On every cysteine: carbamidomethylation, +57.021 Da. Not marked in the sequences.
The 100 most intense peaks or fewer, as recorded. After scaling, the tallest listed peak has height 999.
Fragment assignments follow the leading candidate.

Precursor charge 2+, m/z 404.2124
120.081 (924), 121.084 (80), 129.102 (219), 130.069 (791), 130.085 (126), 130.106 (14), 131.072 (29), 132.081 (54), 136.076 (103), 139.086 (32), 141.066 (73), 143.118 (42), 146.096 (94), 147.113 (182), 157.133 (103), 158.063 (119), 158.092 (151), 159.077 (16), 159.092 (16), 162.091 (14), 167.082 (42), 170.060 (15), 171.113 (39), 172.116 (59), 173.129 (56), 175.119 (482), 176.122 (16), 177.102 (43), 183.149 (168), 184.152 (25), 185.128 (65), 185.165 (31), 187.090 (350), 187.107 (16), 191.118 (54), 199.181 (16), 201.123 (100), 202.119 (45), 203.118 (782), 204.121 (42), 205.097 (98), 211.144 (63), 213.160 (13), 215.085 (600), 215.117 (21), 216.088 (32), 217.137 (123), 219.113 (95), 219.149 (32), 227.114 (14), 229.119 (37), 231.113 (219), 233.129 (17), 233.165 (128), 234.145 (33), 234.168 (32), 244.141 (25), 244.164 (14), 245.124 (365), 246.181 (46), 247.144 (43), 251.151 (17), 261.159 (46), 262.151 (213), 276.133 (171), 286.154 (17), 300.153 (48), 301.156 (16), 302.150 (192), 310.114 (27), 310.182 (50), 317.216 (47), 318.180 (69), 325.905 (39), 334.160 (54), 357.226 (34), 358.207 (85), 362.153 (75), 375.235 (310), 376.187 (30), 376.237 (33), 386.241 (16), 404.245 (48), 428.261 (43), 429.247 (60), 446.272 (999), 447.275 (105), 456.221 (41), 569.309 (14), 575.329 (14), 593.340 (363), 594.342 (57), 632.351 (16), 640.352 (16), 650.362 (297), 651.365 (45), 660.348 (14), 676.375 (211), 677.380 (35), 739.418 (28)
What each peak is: 120.081: imm(F) | 121.084: imm(F) 13C | 130.069: a1 | 131.072: a1 13C | 157.133: internal AI-CO | 158.063: b1 | 158.092: y1-NH3 | 173.129: internal IS-CO | 175.119: y1 | 176.122: y1 13C | 177.102: internal GF-CO | 185.128: internal AI | 187.090: a2 | 191.118: internal FA-CO | 201.123: internal IS | 205.097: internal GF | 215.085: b2 | 216.088: b2 13C | 219.113: internal FA | 244.141: y2-H2O | 245.124: y2-NH3 | 262.151: y2 | 276.133: internal GFA | 334.160: a3 | 357.226: y3-H2O | 358.207: y3-NH3 | 362.153: b3 | 375.235: y3 | 376.237: y3 13C | 428.261: y4-H2O | 429.247: y4-NH3 | 446.272: y4 | 447.275: y4 13C | 575.329: y5-H2O | 593.340: y5 | 594.342: y5 13C | 632.351: y6-H2O | 650.362: y6 | 651.365: y6 13C
Potential peptides:
1. (+26.02)-MGFAISR (90%)
PTMs: an acetaldehyde adduct on the N-terminus
Calculated mass: 806.4109 Da
Explained intensity: 65%
Backbone bonds with an ion: 6 of 6
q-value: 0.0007
Precursor neutral mass: 806.410 Da
Residues the ladder does not order: none

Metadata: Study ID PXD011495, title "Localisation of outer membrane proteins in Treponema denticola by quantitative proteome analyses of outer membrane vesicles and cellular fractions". The sample analysed here came from Treponema denticola ATCC 35405. The proteins were cleaved with trypsin. Spectra were acquired on Q Exactive.